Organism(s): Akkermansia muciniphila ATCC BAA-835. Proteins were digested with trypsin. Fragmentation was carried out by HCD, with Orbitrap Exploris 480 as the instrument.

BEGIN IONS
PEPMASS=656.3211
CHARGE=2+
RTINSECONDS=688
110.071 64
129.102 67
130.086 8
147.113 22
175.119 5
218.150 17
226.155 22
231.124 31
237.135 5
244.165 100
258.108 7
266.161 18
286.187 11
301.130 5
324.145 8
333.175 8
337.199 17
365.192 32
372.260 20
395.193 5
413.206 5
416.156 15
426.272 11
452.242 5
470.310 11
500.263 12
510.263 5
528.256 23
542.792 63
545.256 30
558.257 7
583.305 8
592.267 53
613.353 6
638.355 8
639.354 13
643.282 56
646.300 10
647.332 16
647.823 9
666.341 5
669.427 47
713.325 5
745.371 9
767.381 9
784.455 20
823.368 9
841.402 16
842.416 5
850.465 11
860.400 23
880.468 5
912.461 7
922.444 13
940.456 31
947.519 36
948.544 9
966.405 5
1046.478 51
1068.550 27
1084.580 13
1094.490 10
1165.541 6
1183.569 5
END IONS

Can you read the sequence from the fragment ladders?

Precursor neutral mass is 1310.628 Da (m/z 656.3211, charge state 2+).

y-ion ladder, read starting at the C-terminus, from H2O plus a proton (19.018):
y1 147.113: +128.095 = K
y2 218.150: +71.037 = A
y3 333.175: +115.025 = D
y5 545.256: +212.081 = a gap that could be D + P
y6 646.300: +101.044 = T
y7 745.371: +99.071 = V
y8 860.400: +115.029 = D
y9 1046.478: +186.078 = W
What is left from the last y ion to MH+: 265.16 = a gap that could be H + K

b series, N-terminal residue first, counted from a proton (1.007):
b2 266.161: +265.154 = a gap that could be H + K
b3 452.242: +186.081 = W
b5 666.341: +214.099 = a gap that could be D + V
b6 767.381: +101.040 = T
b 1094.490: +327.109 = a gap that this step does not resolve
Beyond the last b ion, up to the whole peptide (MH+, less water): 199.13 = a gap that could be A + K

Putting the steps together: <265.154>WDVT<212.081>DAK. This is not a full sequence.

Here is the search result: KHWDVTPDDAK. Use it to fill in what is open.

- KH: calculated 265.154, observed 265.154
- PD: calculated 212.080, observed 212.081
Total: 1310.626 Da calculated, 1310.628 Da from the precursor.

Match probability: 99%
Assignments:
y1 +K: 147.113
y2 +A: 218.150
y3 +D: 333.175
y5 +PD: 545.256
y6 +T: 646.300
y7 +V: 745.371
y8 +D: 860.400
y9 +W: 1046.478
y10^2 +H: 592.267
b2 +KH: 266.161
b3 +W: 452.242
b5 +DV: 666.341
b6 +T: 767.381
b9 +PDD: 1094.490
y1-H2O: 129.102
y1-NH3: 130.086
internal DVTP: 413.206
immonium H: 110.071